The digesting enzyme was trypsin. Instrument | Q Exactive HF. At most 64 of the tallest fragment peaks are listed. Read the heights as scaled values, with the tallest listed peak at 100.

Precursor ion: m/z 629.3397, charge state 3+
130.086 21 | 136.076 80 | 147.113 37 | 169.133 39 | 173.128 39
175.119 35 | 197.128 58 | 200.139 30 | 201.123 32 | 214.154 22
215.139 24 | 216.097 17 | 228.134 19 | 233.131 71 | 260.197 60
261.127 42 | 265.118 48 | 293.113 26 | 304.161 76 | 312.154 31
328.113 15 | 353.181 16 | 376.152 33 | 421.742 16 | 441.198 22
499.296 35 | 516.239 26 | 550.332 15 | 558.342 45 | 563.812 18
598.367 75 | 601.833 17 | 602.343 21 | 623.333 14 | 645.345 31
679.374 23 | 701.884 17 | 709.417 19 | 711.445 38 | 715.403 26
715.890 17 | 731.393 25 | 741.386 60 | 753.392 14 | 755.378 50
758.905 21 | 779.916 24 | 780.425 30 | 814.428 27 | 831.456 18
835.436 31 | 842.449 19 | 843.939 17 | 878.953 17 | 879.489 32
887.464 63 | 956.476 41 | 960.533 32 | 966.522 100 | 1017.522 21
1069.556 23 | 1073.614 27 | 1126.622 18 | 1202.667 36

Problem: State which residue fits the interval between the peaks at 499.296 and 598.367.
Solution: Peak-to-peak difference 99.071; matches valine (V), residue mass 99.068.

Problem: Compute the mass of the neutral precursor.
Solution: 1884.997 Da, obtained as 3 × (m/z − 1.00728).

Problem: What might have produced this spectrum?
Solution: QLQNLYGDDKIVLNPR
Confidence in the match: 99%

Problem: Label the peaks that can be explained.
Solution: {"175.12": "y1", "499.30": "y4", "598.37": "y5", "711.45": "y6", "1126.62": "y10", "563.81": "y10(2+)", "645.35": "y11(2+)", "701.88": "y12(2+)", "758.91": "y13(2+)", "879.49": "y15(2+)", "814.43": "y14-NH3(2+)", "353.18": "b3-NH3", "214.15": "a2", "623.33": "precursor-H2O(3+)", "136.08": "imm Y"}
Likely also present: M(+15.99)LDPDDLINTPKPDER, 3+, precursor 628.97. Ions: b2 261.13, y2 304.16, b3 376.15, y4 516.24, y6 741.39, y8 956.48, y9 1069.56